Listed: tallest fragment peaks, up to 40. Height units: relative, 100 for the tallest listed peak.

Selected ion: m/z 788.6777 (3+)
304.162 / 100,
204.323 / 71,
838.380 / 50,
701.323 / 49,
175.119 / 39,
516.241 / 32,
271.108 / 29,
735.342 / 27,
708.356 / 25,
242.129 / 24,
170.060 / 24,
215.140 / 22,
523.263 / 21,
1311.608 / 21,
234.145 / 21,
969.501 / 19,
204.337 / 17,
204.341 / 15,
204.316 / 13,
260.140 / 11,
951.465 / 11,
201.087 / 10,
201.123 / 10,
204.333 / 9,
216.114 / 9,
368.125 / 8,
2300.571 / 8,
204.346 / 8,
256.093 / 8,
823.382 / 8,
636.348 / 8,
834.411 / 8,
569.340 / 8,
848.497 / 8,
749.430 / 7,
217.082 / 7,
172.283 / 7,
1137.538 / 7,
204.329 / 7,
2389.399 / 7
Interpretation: WTDGTDVDYSSWLHGQPDER
Reliability: 90%
Also possible: none
Modified residues: none | Formula: C103H142N28O37 | Monoisotopic mass: 2363.0091 Da | Mass error: +0.9 ppm | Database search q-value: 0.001 | Order not shown by the fragments: W1-Y9, G15-Q16, P17-D18
What each peak is:
- y1, 175.119
- int. TD, 217.082
- a2, 260.140
- y2, 304.162
- y4, 516.241
- y6, 701.323
- y7, 838.380
- y8, 951.465
- y9, 1137.538
- y11, 1311.608

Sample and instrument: Digestion was done with trypsin. These spectra were measured on Q Exactive.